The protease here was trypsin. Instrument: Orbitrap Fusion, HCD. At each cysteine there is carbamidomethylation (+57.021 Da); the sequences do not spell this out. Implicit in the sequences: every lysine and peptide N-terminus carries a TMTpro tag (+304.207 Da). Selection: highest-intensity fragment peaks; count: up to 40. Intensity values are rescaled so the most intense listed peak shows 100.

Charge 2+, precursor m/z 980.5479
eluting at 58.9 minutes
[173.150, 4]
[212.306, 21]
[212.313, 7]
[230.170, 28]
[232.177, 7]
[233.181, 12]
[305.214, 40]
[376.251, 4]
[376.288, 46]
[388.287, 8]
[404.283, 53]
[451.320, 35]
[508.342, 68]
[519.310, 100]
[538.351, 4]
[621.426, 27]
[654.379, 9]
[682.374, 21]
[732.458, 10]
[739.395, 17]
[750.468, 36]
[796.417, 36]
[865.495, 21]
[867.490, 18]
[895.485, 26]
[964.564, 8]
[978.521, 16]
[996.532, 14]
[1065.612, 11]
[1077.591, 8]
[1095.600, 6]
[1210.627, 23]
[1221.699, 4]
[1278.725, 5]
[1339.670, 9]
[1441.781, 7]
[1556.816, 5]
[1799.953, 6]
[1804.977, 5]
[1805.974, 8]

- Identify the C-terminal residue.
  K, that is, lysine.

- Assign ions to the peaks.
  * 451.320 = y1
* 508.342 = y2
* 621.426 = y3
* 750.468 = y4
* 865.495 = y5
* 964.564 = y6
* 1065.612 = y7
* 1221.699 = y9
* 1278.725 = y10
* 1441.781 = y11
* 1556.816 = y12
* 404.283 = b1
* 519.310 = b2
* 682.374 = b3
* 739.395 = b4
* 796.417 = b5
* 895.485 = b6
* 996.532 = b7
* 1095.600 = b8
* 1210.627 = b9
* 1339.670 = b10
* 732.458 = y4-H2O
* 978.521 = b7-H2O
* 1077.591 = b8-H2O
* 376.288 = a1
* 654.379 = a3
* 867.490 = a6
* 305.214 = whole tag

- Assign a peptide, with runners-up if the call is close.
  {"VDYGGVTVDELGK": "99%"}

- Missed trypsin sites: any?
  None.

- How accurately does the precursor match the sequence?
  The m/z should be 980.5478 in theory, so the error is +0.1 ppm.

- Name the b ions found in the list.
  b1, b2, b3, b4, b5, b6, b7, b8, b9 and b10.

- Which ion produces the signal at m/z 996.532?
  Peak at m/z 996.532, assigned b7: the first 7 residues (VDYGGVT), charge 1+.